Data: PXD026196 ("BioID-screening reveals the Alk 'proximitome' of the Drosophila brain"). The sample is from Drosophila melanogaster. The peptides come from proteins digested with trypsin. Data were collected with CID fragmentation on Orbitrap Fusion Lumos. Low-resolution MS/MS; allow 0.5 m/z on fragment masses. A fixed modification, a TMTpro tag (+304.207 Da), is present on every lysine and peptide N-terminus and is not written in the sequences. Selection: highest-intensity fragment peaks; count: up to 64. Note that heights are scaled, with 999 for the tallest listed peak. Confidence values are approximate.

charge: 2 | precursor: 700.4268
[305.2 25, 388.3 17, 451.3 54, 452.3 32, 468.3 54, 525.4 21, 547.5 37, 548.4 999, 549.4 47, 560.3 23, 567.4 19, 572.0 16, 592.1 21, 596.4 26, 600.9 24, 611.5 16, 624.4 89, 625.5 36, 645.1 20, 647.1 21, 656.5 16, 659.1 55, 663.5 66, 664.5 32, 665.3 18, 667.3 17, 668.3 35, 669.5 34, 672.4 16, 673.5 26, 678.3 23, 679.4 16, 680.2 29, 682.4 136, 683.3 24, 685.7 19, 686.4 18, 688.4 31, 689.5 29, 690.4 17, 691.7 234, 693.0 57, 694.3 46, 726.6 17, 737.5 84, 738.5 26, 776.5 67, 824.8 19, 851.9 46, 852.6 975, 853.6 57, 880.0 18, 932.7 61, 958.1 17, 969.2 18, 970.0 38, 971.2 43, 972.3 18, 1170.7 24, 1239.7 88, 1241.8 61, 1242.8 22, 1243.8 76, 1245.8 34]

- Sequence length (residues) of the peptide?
  The peptide is 7 residues long.

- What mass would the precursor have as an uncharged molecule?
  Mass (neutral) 1398.839 Da, computed as (m/z − 1.00728) × 2.

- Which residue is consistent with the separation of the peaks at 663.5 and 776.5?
  The residue mass of leucine or isoleucine (L/I) is 113.1, which matches the gap of 113.0.

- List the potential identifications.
  YGVIDPK
Probability correct: 0.95

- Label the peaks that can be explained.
  m/z 451.3: y1
m/z 468.3: b1
m/z 525.4: b2
m/z 548.4: y2
m/z 549.4: y2 isotope
m/z 596.4: a3
m/z 624.4: b3
m/z 625.5: b3 isotope
m/z 663.5: y3
m/z 664.5: y3 isotope
m/z 691.7: precursor-H2O++
m/z 737.5: b4
m/z 738.5: b4 isotope
m/z 776.5: y4
m/z 852.6: b5
m/z 853.6: b5 isotope
m/z 932.7: y6

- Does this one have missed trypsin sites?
  Zero missed sites.

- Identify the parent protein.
  Protein 4.1 homolog (cora, Q9V8R9), residues 823 to 829.

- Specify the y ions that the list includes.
  y1, y2, y3, y4 and y6.

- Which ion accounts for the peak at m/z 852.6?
  The m/z 852.6 peak is b5, meaning the first 5 residues (YGVID), charge 1+.